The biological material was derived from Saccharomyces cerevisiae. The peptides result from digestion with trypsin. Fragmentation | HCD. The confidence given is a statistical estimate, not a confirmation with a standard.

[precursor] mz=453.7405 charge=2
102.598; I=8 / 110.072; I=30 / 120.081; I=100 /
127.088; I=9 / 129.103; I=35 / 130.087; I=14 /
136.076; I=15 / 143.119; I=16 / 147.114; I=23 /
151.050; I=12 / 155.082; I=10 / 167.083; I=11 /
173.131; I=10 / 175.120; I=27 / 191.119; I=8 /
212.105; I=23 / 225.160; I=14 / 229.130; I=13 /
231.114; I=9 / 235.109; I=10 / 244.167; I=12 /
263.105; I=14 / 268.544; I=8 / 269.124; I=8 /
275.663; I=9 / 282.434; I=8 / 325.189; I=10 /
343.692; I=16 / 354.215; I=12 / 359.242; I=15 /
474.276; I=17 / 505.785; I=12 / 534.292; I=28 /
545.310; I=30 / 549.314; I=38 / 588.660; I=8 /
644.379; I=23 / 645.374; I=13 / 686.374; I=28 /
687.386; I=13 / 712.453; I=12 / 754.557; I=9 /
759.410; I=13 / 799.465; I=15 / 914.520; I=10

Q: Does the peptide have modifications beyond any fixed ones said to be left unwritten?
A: The answer is no.

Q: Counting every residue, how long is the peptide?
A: Number of residues: 8.

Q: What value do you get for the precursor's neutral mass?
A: Subtract 1.00728 from the m/z and multiply the result by 2: 905.466 Da.

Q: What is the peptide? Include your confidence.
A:
1. FDVADAIR - high

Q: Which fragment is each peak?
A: 120.081 immonium F; 545.310 y5+; 175.120 y1+; 644.379 y6+; 474.276 y4+; 359.242 y3+; 263.105 b2+; 759.410 y7+; 229.130 y4-NH3++; 235.109 a2+